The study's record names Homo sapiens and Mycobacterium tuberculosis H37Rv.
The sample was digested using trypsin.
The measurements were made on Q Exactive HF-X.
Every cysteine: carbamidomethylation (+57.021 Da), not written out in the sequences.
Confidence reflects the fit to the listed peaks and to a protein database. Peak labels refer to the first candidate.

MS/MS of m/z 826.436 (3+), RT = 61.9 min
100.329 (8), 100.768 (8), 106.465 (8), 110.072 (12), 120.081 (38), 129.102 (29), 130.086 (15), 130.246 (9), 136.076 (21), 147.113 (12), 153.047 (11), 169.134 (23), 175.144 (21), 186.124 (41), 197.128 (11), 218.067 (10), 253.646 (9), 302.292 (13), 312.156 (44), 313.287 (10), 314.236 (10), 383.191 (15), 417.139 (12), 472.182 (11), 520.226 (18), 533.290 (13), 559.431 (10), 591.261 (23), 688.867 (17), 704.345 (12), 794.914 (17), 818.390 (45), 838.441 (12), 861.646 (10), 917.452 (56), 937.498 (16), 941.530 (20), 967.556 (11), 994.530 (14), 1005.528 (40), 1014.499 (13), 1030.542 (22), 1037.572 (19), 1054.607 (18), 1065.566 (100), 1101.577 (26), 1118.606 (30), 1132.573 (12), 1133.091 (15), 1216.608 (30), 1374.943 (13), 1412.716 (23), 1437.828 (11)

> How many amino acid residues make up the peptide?
Length: 23 residues.

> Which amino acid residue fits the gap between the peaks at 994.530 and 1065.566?
The gap equals 71.036 and corresponds to alanine (A), which has a residue mass of 71.037.

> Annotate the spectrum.
y1 147.113, y4 520.226, y5 591.261, y6 704.345, y7 818.390, y8 917.452, y9 1030.542, y10 1101.577, y11 1216.608, y13 1412.716, y21 2+ 1132.573, b7 838.441, b8 937.498, b9 994.530, b10 1065.566, b10 2+ 533.290, b13 2+ 688.867, y1-H2O 129.102, y1-NH3 130.086, a2 186.124, a10 1037.572, internal-PV-CO 169.134, internal-PV 197.128, internal-PVD 312.156, internal-APVD 383.191

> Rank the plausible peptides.
NVEERPIVGAPVDALVNLADEEK
Certainty: 99%